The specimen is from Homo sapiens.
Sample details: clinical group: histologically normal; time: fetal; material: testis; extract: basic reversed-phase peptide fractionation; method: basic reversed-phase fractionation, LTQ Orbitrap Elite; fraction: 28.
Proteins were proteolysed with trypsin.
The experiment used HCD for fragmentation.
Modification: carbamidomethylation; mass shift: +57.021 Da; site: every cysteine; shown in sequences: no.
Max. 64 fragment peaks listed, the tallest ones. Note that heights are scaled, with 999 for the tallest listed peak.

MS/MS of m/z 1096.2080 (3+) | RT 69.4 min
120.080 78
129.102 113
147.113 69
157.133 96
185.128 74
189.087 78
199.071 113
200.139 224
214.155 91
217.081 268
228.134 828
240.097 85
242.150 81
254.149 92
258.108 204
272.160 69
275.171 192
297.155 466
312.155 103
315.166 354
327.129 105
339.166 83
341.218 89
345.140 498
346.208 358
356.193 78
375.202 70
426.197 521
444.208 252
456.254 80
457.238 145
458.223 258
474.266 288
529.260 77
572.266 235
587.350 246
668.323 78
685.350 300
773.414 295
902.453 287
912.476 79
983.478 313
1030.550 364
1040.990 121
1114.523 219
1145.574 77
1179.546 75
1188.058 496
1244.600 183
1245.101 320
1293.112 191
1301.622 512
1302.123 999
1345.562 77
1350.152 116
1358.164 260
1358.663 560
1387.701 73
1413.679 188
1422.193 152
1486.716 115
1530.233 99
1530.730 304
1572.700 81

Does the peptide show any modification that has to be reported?
Yes. Present: carbamylation on the N-terminus.

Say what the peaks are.
147.113 is y1; 275.171 is y3; 346.208 is y4; 474.266 is y5; 587.350 is y6; 773.414 is y8; 902.453 is y9; 1030.550 is y10; 1145.574 is y11; 1387.701 is y13; 983.478 is y18^2; 1040.990 is y19^2; 1114.523 is y20^2; 1188.058 is y21^2; 1244.600 is y22^2; 1301.622 is y23^2; 1358.164 is y24^2; 1422.193 is y25^2; 1486.716 is y26^2; 1530.233 is y27^2; 228.134 is b2; 315.166 is b3; 444.208 is b4; 572.266 is b5; 685.350 is b6; 912.476 is b8; 129.102 is y1-18; 457.238 is y5-17; 1179.546 is y21-17^2; 1293.112 is y23-17^2; 1413.679 is y25-17^2; 297.155 is b3-18; 426.197 is b4-18; 668.323 is b6-17; 200.139 is a2; 189.087 is internal SE-28; 199.071 is internal SE-18; 214.155 is internal QI-28; 217.081 is internal SE; 240.097 is internal EQ-18; 242.150 is internal QI; 258.108 is internal EQ; 327.129 is internal SEQ-18; 341.218 is internal INI; 345.140 is internal SEQ; 356.193 is internal QIN; 375.202 is internal NIF; 458.223 is internal LSEQ; 120.080 is Imm-F; 1245.101 is y22^2 M+1; 1302.123 is y23^2 M+1; 1358.663 is y24^2 M+1; 1530.730 is y27^2 M+1

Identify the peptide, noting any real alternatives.
(carb)-ALSEQINIFFDYSGRDLEDKEGEIQAGAK (0.99)

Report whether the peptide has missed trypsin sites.
Cleavage was missed after R15 and K20, for a total of 2.

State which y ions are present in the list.
y1, y3, y4, y5, y6, y8, y9, y10, y11, y13, y18, y19, y20, y21, y22, y23, y24, y25, y26 and y27.

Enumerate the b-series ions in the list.
b2, b3, b4, b5, b6 and b8.